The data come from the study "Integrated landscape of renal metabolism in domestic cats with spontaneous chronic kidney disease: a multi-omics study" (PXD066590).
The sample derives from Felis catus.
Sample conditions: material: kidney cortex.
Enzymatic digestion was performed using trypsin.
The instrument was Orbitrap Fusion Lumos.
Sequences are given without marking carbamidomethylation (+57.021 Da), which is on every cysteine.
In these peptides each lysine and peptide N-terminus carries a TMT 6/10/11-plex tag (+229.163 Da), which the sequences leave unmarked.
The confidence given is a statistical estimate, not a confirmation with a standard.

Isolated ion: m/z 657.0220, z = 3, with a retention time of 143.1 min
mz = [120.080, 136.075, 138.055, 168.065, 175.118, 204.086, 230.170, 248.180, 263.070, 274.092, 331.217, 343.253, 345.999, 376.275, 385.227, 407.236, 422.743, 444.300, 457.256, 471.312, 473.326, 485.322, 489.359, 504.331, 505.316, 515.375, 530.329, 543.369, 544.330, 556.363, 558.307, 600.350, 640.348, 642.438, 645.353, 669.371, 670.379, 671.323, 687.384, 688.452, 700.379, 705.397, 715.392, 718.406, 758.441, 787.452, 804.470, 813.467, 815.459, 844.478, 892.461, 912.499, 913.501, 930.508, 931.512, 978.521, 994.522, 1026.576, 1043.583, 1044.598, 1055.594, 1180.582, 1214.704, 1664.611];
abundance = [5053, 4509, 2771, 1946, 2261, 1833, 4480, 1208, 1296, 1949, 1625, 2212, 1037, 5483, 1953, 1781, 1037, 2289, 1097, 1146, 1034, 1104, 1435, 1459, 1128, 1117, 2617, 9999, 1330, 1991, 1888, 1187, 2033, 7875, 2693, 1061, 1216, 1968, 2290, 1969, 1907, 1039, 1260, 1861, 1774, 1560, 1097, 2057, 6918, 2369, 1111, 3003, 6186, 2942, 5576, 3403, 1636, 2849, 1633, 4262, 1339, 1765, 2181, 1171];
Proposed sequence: TIVVM(ox)DSYGIDLLER - firm
Elemental formula: C84[13C]4H146N19[15N]O28S | Calculated mass: 1968.0441 Da | Precursor error: +0.1 ppm | Intensity explained: 34% | Cleavages seen: 11 of 14 | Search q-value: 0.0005 | Protein: Long-chain-fatty-acid--CoA ligase (ACSL1, A0ABI7X0R7)
Ion assignments:
| m/z | ion |
|---|---|
| 175.118 | y1 |
| 530.329 | y4 |
| 645.353 | y5 |
| 758.441 | y6 |
| 815.459 | y7 |
| 978.521 | y8 |
| 1180.582 | y10 |
| 331.217 | b1 |
| 444.300 | b2 |
| 543.369 | b3 |
| 642.438 | b4 |
| 515.375 | a3 |
| 136.075 | immonium Y |
| 230.170 | cleaved tag |